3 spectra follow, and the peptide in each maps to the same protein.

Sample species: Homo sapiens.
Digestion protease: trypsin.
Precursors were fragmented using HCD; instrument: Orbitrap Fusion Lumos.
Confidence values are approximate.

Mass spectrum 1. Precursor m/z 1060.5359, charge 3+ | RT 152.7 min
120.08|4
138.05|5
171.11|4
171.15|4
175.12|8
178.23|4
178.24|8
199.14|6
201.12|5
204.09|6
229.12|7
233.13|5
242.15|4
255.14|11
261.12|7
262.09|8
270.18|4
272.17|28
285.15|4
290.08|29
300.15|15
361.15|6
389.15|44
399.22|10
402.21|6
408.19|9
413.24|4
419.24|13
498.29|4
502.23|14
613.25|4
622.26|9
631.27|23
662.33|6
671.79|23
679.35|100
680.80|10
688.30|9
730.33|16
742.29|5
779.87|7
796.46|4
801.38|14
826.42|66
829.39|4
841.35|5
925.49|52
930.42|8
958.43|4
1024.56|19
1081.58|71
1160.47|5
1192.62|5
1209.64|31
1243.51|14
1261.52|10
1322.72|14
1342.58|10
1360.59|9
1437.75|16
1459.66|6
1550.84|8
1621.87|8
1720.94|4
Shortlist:
  C(cam)EVIEGLEDDTVVVALDLQGVVFPYFPR (high, 99%)
Ions assigned:
175.12: y1
272.17: y2
419.24: y3
679.35: y5
826.42: y6
925.49: y7
1024.56: y8
1081.58: y9
1209.64: y10
1322.72: y11
1437.75: y12
1550.84: y13
1621.87: y14
1720.94: y15
290.08: b2
389.15: b3
502.23: b4
631.27: b5
688.30: b6
801.38: b7
930.42: b8
1160.47: b10
1261.52: b11
1360.59: b12
1459.66: b13
255.14: y2-NH3
402.21: y3-NH3
662.33: y5-NH3
1192.62: y10-NH3
1243.51: b11-H2O
1342.58: b12-H2O
262.09: a2
361.15: a3
171.11: GL internal
171.15: VV-CO internal
199.14: VV internal
201.12: TV internal
229.12: EV internal
233.13: PY-CO internal
242.15: LQ internal
261.12: PY internal
270.18: VVA internal
285.15: QGV internal
300.15: IEG internal
399.22: VIEG internal
408.19: FPY internal
413.24: IEGL internal
120.08: imm. F

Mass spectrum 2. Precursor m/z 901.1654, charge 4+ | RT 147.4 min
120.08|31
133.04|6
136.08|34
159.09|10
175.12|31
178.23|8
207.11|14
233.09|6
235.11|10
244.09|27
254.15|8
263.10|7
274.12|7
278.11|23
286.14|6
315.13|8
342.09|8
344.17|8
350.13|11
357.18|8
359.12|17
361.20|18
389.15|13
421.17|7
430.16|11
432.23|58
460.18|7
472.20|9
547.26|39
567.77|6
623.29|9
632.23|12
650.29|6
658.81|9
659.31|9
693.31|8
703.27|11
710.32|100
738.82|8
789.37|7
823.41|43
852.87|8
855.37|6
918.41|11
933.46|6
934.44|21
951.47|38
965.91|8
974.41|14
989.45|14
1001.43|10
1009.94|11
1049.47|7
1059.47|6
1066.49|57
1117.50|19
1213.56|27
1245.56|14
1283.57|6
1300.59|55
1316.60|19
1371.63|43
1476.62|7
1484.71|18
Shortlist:
  YNLNFHEAQQAC(cam)LDQDAVIASFDQLYDAWR (high, 99%)
Ions assigned:
175.12: y1
361.20: y2
432.23: y3
547.26: y4
710.32: y5
823.41: y6
951.47: y7
1066.49: y8
1213.56: y9
1300.59: y10
1371.63: y11
1484.71: y12
278.11: b2
789.37: b6
918.41: b7
989.45: b8
1117.50: b9
1245.56: b10
623.29: b10²⁺
1316.60: b11
658.81: b11²⁺
1476.62: b12
738.82: b12²⁺
852.87: b14²⁺
974.41: b16²⁺
1009.94: b17²⁺
1059.47: b18²⁺
344.17: y2-NH3
933.46: y7-H2O
934.44: y7-NH3
1049.47: y8-NH3
1283.57: y10-NH3
650.29: b11-NH3²⁺
965.91: b16-NH3²⁺
1001.43: b17-NH3²⁺
207.11: SF-CO internal
235.11: SF internal
244.09: DQ internal
263.10: FD internal
274.12: C(cam)L internal
286.14: DAV internal
315.13: QDA internal
350.13: SFD internal
357.18: LDQ internal
359.12: DQD internal
389.15: C(cam)LD internal
421.17: ASFD internal
430.16: DQDA internal
460.18: AC(cam)LD internal
472.20: LDQD internal
120.08: imm. F
133.04: imm. C(cam)
136.08: imm. Y
159.09: imm. W
659.31: b11²⁺ M+1

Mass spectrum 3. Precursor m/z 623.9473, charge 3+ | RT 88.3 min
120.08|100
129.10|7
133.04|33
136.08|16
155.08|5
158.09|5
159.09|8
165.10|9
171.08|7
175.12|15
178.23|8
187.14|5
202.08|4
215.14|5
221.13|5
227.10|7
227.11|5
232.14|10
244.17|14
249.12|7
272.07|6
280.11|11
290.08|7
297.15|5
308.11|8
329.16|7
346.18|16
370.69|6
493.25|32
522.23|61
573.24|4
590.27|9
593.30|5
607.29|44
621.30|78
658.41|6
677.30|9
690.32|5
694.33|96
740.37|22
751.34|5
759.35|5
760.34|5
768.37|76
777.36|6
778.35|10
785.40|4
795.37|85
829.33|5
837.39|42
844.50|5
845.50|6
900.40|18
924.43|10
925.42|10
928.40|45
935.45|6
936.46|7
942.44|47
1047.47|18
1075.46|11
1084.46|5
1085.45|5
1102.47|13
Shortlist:
  SRYDVFC(cam)FTSNFNGR (high, 99%)
Ions assigned:
175.12: y1
232.14: y2
346.18: y3
493.25: y4
607.29: y5
694.33: y6
795.37: y7
942.44: y8
1102.47: y9
522.23: b4
621.30: b5
768.37: b6
928.40: b7
1075.46: b8
158.09: y1-NH3
329.16: y3-NH3
590.27: y5-NH3
677.30: y6-NH3
777.36: y7-H2O
778.35: y7-NH3
924.43: y8-H2O
1084.46: y9-H2O
1085.45: y9-NH3
227.11: b2-NH3
751.34: b6-NH3
593.30: a5
740.37: a6
900.40: a7
1047.47: a8
202.08: SN internal
221.13: FT-CO internal
249.12: FT internal
280.11: FC(cam)-CO internal
308.11: FC(cam) internal
120.08: imm. F
133.04: imm. C(cam)
136.08: imm. Y

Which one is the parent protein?
Hyaluronan and proteoglycan link protein 1 (HAPLN1, P10915).

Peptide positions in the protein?
CEVIEGLEDDTVVVALDLQGVVFPYFPR (139-166), YNLNFHEAQQACLDQDAVIASFDQLYDAWR (170-199), SRYDVFCFTSNFNGR (246-260).

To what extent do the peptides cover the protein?
21%, that is 73 of 354 residues.